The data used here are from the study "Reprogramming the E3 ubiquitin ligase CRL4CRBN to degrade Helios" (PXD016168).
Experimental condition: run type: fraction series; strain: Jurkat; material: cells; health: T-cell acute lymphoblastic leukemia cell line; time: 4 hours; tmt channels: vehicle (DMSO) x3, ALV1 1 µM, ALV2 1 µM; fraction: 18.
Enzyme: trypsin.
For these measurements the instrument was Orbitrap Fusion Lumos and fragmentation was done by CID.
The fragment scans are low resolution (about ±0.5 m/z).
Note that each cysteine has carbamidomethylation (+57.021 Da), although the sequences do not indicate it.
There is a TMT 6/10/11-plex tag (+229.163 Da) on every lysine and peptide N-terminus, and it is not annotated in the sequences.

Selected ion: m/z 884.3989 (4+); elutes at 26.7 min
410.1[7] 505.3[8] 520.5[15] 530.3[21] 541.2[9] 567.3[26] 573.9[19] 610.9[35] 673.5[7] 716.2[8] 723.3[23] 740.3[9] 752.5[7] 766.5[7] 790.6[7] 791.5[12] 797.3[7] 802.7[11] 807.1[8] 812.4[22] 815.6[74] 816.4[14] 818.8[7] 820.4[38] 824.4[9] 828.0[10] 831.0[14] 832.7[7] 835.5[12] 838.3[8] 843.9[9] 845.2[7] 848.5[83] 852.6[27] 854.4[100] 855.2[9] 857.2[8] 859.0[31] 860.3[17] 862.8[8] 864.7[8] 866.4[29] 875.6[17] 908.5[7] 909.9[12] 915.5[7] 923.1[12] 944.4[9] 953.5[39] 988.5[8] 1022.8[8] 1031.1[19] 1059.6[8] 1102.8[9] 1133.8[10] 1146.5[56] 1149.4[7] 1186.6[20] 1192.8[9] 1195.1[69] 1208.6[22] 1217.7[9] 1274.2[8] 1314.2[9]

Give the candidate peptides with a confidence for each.
DCPNSGQASPCASEQSPSPQSPQNNCSGK
Confidence: high, 99%

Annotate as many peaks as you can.
815.6 is y(13) 2+; 1195.1 is y(20) 2+; 1146.5 is b(9) or y(19) 2+; 953.5 is b(16) 2+; 610.9 is y(9) 2+; 859.0 is y(14) 2+; 567.3 is y(8) 2+; 1031.1 is y(17) 2+; 520.5 is y(3); 923.1 is y(15) 2+; 909.9 is b(15) 2+; 1133.8 is y(8); 1314.2 is b(23) 2+; 1192.8 is b(21)-H2O 2+; 505.3 is b(2); 1059.6 is b(8); 988.5 is b(7); 716.2 is b(4); 1274.2 is y(22) 2+; 908.5 is y(6)

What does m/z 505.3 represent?
At m/z 505.3: b(2), corresponding to the first 2 residues (DC), charge 1+.